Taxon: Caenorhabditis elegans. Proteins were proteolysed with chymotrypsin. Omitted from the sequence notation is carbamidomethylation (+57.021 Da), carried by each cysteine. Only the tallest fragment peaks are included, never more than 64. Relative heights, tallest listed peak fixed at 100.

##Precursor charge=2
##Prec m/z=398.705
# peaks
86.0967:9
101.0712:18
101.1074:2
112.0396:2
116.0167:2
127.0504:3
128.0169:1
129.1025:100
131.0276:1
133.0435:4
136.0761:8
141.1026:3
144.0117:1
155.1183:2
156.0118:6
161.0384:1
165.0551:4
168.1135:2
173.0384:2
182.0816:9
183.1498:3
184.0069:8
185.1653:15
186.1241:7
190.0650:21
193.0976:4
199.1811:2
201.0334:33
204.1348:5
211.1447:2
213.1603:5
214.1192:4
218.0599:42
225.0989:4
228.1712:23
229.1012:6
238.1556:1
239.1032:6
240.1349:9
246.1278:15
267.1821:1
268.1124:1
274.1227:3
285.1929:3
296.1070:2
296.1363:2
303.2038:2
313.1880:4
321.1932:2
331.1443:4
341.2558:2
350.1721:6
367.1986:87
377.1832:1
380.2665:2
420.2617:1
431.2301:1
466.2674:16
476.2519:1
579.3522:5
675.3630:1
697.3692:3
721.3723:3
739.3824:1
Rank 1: GCLVKGY
Reliability: 99%
Modifications: only the fixed ones
Molecular formula: C35H57N9O10S
Matched intensity: 41%
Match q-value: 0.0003
Residues whose order the peaks leave open: none
Fragment assignments:
ion	m/z
Imm-L/I	86.0967
Imm-K	101.1074
Imm-C(cam)	133.0435
Imm-Y	136.0761
y1	182.0816
a2	190.0650
b2	218.0599
y2	239.1032
internal-VKG	285.1929
b3	331.1443
internal-LVK	341.2558
y3-17	350.1721
y3	367.1986
y4	466.2674
y5	579.3522
y6	739.3824